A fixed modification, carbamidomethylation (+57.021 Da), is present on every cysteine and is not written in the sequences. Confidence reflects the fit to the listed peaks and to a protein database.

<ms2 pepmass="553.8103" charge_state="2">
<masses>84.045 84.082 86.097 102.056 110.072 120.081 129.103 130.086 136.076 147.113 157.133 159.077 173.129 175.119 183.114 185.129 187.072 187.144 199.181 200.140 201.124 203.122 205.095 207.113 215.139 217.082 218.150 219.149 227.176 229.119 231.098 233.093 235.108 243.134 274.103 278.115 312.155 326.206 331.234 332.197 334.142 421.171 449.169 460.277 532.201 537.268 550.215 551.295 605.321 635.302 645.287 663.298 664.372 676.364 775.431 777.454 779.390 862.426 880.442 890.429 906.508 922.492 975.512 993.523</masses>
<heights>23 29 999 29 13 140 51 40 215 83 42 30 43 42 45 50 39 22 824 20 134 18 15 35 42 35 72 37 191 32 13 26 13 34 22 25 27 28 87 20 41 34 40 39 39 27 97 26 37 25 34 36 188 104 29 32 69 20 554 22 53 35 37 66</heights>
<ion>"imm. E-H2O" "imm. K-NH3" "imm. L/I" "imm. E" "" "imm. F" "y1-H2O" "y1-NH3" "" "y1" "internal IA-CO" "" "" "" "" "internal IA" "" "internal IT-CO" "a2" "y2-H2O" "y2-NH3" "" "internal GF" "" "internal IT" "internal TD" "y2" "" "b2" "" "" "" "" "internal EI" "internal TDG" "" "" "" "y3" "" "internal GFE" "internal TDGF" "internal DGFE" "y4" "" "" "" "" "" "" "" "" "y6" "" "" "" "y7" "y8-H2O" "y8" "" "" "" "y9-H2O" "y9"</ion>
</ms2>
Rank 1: IITDGFEIAK (0.99)
Theoretical neutral mass: 1105.6019 Da | Mass error: +3.7 ppm | Intensity explained: 76% | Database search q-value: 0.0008 | Source protein: T-complex protein 1 subunit zeta (SMACR_06051, A0A8S8ZLC5) | Protein positions: 118-127 | Species: Sordaria macrospora | Precursor neutral mass: 1105.606 Da | Order not shown by the fragments: G5-F6

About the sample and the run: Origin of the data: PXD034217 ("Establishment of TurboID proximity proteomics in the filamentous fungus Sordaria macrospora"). Sample species: Sordaria macrospora. Sample conditions: material: mycelium; medium: Sordaria Westergaard's medium with 50 nM biotin and 40 mg/L arginine; time: 4 days growth; treatment: biotin boost 10 µM, 30 min; extract: biotin affinity purification (Strep-Tactin). The digesting enzyme was trypsin. MS used: Q Exactive HF. Fragments with a clear isotope pattern were recalculated as singly charged ions.